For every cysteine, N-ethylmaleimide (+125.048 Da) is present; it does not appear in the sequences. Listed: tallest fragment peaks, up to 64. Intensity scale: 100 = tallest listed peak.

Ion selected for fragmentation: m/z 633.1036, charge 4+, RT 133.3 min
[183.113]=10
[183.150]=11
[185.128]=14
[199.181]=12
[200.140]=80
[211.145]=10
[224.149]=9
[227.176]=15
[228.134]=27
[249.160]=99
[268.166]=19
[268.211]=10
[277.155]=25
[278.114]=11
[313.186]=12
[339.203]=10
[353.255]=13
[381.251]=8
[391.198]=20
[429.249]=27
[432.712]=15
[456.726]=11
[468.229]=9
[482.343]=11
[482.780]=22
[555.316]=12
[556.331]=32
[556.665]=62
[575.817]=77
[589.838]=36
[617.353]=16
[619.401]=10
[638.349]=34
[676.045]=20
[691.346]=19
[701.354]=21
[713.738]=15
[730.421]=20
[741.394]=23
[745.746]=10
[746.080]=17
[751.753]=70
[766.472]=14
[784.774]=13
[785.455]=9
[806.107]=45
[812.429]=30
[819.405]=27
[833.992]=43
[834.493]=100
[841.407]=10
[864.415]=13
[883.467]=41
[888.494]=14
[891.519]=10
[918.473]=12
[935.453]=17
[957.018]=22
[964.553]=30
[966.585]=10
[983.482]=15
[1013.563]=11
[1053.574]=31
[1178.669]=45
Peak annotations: y2 = 268.211; y4 = 482.343; y5 = 619.401; y6 = 766.472; y8 = 966.585; y10 = 1178.669; y10 2+ = 589.838; y15 2+ = 888.494; y16 2+ = 957.018; y16 3+ = 638.349; y17 2+ = 1013.563; y17 3+ = 676.045; y18 3+ = 713.738; y19 3+ = 751.753; y20 3+ = 806.107; b2 = 277.155; b3 = 391.198; a2 = 249.160
Peptide: LYNLLHM[Oxidation]LNSK[Label:13C(6)15N(2)]PDSLFHTLLK[Label:13C(6)15N(2)]
Assignment confidence: 0.99
Other contenders: -
Modified residues: oxidation on M7, a heavy SILAC label on K11 and a heavy SILAC label on K21 | Elemental formula: C104[13C]12H185N25[15N]4O31S | Calculated monoisotopic mass: 2528.3796 Da | Intensity explained: 33% | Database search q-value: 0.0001

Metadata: The sample analysed here came from Drosophila melanogaster. Sample details: strain: S2R+; material: cells; silac mix: Hakai knockdown (heavy) vs lacZ control knockdown (light), forward. Digestion was done with trypsin. The mass spectrometer used was Q Exactive Plus, with HCD as the fragmentation method.